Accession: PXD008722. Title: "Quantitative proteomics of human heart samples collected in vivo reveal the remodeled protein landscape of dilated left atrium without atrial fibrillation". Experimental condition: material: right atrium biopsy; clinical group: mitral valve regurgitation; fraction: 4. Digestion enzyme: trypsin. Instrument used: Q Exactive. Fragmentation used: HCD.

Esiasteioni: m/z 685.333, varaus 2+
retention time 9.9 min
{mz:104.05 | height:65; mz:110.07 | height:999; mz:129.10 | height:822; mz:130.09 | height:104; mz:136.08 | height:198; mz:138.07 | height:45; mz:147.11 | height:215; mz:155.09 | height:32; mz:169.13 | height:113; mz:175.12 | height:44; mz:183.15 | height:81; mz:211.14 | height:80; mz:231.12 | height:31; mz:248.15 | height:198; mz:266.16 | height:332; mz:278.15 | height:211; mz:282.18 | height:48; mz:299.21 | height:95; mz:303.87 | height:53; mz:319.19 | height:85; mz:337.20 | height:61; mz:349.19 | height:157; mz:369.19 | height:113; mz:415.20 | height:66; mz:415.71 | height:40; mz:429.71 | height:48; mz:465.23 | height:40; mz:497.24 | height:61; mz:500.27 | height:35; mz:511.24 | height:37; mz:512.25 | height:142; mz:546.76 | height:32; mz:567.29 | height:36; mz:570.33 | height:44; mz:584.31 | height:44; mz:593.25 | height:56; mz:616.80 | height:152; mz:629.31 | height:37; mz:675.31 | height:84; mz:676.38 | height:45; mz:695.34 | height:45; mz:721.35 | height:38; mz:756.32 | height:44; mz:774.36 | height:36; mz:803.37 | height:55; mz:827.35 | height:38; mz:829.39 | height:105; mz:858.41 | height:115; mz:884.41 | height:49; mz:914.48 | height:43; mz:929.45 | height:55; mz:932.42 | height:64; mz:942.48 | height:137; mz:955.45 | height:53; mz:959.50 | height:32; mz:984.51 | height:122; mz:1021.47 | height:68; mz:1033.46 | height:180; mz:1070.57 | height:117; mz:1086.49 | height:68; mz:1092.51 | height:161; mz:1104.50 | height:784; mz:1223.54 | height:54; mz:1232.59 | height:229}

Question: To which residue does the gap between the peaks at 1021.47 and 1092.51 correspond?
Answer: Peak-to-peak difference 71.04; matches alanine (A), residue mass 71.04.

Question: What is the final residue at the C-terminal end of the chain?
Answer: K = lysine.

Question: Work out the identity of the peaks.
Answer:
y1: 147.11
y2: 278.15
y3: 349.19
y4: 512.25
y5: 675.31
y6: 803.37
y7: 932.42
y8: 1033.46
y9: 1104.50
y10: 1232.59
y10²⁺: 616.80
b2: 266.16
b3: 337.20
b5: 567.29
b6: 695.34
b7: 858.41
b7²⁺: 429.71
b8: 1021.47
b8²⁺: 511.24
b9: 1092.51
b9²⁺: 546.76
b10: 1223.54
y1-H2O: 129.10
y1-NH3: 130.09
y9-H2O: 1086.49
b2-H2O: 248.15
b3-H2O: 319.19
imm M: 104.05
imm H: 110.07
imm Y: 136.08

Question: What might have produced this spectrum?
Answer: {"HKATEQYYAMK": "very high, 99%"}

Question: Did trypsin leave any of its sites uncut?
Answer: 1, C-terminal to K2.

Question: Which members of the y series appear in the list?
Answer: y1, y2, y3, y4, y5, y6, y7, y8, y9 and y10.